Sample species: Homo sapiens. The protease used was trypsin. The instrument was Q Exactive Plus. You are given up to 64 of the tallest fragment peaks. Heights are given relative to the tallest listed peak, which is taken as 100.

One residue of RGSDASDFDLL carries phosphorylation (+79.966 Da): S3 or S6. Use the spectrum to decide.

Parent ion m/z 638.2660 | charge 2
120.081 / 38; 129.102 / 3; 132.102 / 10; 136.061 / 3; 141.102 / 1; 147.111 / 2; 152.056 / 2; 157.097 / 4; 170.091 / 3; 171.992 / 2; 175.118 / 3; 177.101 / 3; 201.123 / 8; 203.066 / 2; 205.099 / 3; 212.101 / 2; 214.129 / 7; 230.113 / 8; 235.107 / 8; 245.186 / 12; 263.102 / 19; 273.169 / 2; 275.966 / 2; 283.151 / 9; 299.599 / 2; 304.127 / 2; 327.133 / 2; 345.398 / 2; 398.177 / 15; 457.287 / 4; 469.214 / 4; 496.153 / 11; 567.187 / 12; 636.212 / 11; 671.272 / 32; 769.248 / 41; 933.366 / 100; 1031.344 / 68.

S3 is the modified position, so the peptide reads RGS[Phospho]DASDFDLL. S3 fits b4 at 496.153 and b5 at 567.187; the alternative, S6, fails to.

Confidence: high
Peak assignments: {"933.366": "b9-H3PO4", "1031.344": "b9", "769.248": "b7", "120.081": "Imm-F", "671.272": "b7-H3PO4", "263.102": "int(DF)", "398.177": "b4-H3PO4", "567.187": "b5", "245.186": "y2", "636.212": "b6-H2O", "496.153": "b4", "132.102": "y1", "283.151": "b3-H3PO4", "235.107": "int(DF-CO)", "214.129": "b2", "469.214": "b5-H3PO4", "203.066": "int(SD)"}